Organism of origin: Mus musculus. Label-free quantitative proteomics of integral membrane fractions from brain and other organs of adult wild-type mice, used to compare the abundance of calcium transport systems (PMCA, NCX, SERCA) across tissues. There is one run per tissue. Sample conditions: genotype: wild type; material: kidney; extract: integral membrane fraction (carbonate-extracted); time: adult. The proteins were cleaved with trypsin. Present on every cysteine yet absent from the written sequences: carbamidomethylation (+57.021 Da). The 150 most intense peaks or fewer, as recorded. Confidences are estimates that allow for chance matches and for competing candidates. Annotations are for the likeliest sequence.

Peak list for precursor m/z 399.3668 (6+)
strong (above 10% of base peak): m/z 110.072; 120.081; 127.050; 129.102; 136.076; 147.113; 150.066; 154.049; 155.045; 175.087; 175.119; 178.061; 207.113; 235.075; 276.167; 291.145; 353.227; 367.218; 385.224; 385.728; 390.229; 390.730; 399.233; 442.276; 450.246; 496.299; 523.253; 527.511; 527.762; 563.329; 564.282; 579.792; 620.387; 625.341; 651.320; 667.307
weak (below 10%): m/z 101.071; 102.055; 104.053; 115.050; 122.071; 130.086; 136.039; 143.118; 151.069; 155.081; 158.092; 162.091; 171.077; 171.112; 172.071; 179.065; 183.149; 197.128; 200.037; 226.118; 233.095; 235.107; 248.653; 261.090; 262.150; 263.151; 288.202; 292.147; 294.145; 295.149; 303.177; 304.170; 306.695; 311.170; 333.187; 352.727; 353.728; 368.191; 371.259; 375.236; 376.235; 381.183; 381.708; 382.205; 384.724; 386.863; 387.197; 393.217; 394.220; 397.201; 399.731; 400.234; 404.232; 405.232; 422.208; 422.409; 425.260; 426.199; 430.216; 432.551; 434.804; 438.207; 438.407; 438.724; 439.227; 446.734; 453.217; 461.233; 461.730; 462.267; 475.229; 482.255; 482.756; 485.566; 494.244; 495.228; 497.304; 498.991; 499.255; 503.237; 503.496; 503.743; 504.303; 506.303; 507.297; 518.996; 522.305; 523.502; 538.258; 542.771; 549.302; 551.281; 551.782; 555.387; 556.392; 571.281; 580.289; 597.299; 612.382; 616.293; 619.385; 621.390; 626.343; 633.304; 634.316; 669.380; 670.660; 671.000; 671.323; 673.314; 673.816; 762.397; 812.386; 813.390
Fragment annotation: imm Q = 101.071; imm E = 102.055; imm H = 110.072; a2+ = 143.118; y1-NH3+ = 158.092; b2+ = 171.112; y1+ = 175.119; y4++ = 248.653; y2+ = 288.202; y5-H2O++ = 304.170; y6++ = 381.708; y10+++ = 386.863; y10+++ M+1 = 387.197; y3+ = 425.260; y7-NH3++ = 430.216; y11+++ = 432.551; y7++ = 438.724; y7++ M+1 = 439.227; y8-NH3++ = 494.244; y4+ = 496.299; y4+ M+1 = 497.304; y9-NH3++ = 542.771; y9++ = 551.281; y9++ M+1 = 551.782; y10-NH3++ = 571.281; y10++ = 579.792; y10++ M+1 = 580.289; y5+ = 625.341; y5+ M+1 = 626.343; y17+++ = 670.660; y17+++ M+1 = 671.000; y6+ = 762.397
Interpretation: IGNPLDRDTNHGPQNHEAHLR [0.99]
Bonds covered: 12 of 20
Taxon: Mus musculus
Order not fixed by the main ion series: I1-G2, N3-P4, L5-N10, P13-Q14